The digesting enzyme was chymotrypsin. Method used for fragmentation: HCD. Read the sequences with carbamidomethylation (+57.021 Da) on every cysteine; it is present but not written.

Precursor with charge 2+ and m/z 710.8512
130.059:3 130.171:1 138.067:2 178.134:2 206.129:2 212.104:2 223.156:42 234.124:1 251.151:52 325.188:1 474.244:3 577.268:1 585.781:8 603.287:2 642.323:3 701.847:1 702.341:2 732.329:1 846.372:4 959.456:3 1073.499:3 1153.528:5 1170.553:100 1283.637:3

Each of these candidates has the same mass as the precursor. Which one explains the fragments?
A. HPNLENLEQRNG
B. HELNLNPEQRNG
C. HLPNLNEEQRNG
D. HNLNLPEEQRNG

Answer: C
b and y ion matches: 5 for A, 4 for B, 11 for C and 5 for D.

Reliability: 0.99
Interpreted peaks:
474.244 → y4
603.287 → y5
732.329 → y6
846.372 → y7
959.456 → y8
1073.499 → y9
1170.553 → y10
585.781 → y10^2+
1283.637 → y11
642.323 → y11^2+
251.151 → b2
1153.528 → y10-NH3
577.268 → y10-NH3^2+
223.156 → a2
701.847 → parent-H2O^2+
702.341 → parent-NH3^2+
212.104 → internal-PN
325.188 → internal-LPN